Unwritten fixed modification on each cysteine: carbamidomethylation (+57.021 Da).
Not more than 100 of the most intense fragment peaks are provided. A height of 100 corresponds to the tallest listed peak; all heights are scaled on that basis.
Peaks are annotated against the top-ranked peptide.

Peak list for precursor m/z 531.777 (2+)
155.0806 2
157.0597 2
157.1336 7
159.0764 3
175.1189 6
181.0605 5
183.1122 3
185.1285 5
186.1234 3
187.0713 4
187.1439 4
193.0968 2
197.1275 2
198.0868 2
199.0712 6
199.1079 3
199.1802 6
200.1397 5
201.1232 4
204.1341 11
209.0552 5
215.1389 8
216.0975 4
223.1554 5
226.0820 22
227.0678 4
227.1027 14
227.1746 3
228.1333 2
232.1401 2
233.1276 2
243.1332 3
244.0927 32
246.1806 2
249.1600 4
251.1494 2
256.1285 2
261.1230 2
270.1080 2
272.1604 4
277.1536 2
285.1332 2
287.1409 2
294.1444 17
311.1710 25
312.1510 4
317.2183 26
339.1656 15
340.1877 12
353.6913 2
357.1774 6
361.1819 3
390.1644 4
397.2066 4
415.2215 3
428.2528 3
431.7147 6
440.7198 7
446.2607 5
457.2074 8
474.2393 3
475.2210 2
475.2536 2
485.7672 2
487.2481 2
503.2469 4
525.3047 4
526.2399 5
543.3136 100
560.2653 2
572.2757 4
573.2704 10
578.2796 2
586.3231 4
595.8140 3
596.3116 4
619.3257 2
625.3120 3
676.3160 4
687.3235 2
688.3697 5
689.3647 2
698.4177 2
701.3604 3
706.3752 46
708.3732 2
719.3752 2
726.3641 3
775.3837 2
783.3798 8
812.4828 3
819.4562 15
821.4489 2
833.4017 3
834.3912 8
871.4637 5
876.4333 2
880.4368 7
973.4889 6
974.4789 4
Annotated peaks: 204.13 y2 | 317.22 y3 | 446.26 y4 | 543.31 y5 | 272.16 y5^2 | 706.38 y6 | 353.69 y6^2 | 819.46 y7 | 244.09 b2 | 357.18 b3 | 186.12 y2-H2O | 428.25 y4-H2O | 525.30 y5-H2O | 688.37 y6-H2O | 226.08 b2-H2O | 227.07 b2-NH3 | 339.17 b3-H2O | 216.10 a2 | 199.11 internal PE-CO | 200.14 internal NI-CO | 215.14 internal EL-CO | 227.10 internal PE | 228.13 internal NI | 233.13 internal YP-CO | 243.13 internal EL | 249.16 internal IY-CO | 261.12 internal YP | 277.15 internal IY | 340.19 internal PEL | 390.16 internal YPE | 397.21 internal PELG | 503.25 internal IYPE
Best candidate: ENIYPELGK (very strong, 99%)
Theoretical neutral mass: 1061.5393 Da
Cleavages seen: 6 of 8
Taxon: Aquifex aeolicus
Precursor neutral mass: 1061.539 Da
Order not fixed by the main ion series: E1-N2, G8-K9

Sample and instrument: The sample analysed here came from Aquifex aeolicus. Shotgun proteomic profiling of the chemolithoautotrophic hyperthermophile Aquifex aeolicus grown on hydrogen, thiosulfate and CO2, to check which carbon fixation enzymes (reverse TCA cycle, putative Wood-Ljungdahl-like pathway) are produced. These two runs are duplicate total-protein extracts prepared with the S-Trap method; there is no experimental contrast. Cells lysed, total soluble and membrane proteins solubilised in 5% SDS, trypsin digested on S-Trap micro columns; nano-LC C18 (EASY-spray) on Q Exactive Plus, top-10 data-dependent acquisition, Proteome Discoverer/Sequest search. Conditions of this sample: strain: VF5; material: cells; medium: SME mineral medium with thiosulfate under H2/CO2; time: late exponential phase; extract: total protein extract (5% SDS), S-Trap digestion. Enzymatic digestion was performed using trypsin. MS/MS fragmentation: HCD.